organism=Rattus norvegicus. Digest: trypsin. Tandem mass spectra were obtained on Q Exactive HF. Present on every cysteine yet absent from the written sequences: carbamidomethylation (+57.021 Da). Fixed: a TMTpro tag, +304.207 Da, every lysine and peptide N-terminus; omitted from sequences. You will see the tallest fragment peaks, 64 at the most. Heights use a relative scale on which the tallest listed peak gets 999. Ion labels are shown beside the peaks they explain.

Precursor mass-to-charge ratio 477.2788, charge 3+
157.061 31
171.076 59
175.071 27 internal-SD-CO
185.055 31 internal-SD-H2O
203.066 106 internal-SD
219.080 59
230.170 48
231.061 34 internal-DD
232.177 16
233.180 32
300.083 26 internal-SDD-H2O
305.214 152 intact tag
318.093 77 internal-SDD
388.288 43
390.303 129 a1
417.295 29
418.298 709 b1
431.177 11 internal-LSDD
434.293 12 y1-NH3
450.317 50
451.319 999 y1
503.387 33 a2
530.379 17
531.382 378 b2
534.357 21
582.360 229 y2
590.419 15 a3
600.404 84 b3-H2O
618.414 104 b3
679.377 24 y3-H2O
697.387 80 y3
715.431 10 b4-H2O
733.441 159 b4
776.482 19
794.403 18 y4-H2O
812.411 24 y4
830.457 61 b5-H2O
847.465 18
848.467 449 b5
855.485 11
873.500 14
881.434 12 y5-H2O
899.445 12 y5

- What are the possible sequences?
  LLSDDMK (confidence 99%)